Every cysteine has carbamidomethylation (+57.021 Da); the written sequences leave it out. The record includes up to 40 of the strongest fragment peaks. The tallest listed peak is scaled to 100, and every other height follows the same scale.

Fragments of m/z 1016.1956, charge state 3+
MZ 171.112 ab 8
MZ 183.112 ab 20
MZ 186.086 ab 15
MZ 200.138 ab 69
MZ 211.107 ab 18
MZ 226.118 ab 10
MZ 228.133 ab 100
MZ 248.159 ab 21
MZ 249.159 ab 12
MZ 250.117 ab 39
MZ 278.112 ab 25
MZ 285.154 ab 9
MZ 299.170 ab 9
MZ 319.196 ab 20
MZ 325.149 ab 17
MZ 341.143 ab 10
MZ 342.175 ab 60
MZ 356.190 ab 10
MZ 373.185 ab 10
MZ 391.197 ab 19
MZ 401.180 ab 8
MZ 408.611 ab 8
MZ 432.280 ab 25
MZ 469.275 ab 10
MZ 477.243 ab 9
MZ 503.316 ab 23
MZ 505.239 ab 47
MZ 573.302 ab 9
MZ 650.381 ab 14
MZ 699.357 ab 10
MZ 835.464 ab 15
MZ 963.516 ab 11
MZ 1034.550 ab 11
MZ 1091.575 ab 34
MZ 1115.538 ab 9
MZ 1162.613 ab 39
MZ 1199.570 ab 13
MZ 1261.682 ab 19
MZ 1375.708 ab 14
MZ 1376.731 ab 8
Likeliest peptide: NLNYIGLGQLDLDNKNVAGAQANFALATK
Certainty: 99%
PTMs: none
Calculated mass: 3045.5883 Da
Error: -7.7 ppm
Bond coverage: 15 of 28
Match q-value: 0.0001
Species: Flavobacterium johnsoniae
Neutral mass: 3045.565 Da
Identified fragments: {"228.133": "b2", "200.138": "a2", "342.175": "b3", "505.239": "b4", "1162.613": "y12", "250.117": "internal NY-CO", "1091.575": "y11", "432.280": "y4", "278.112": "internal NY", "503.316": "y5", "248.159": "y2", "319.196": "y3", "1261.682": "y13", "391.197": "internal LNY", "211.107": "b2-NH3", "325.149": "b3-NH3", "835.464": "y8", "186.086": "internal GQ", "1375.708": "y14", "650.381": "y6", "963.516": "y9", "1034.550": "y10", "356.190": "internal GLGQ", "573.302": "y12-NH3²⁺", "299.170": "internal LGQ", "477.243": "a4", "285.154": "internal NVA", "171.112": "internal IG"}

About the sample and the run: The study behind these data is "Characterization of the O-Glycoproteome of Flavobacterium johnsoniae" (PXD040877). The sample comes from Flavobacterium johnsoniae UW101. Sample details: strain: UW101; material: soluble fraction; extract: SDS-PAGE gel bands, trypsin digest. Cleaved with trypsin. What were the spectra measured on? Orbitrap Fusion Lumos.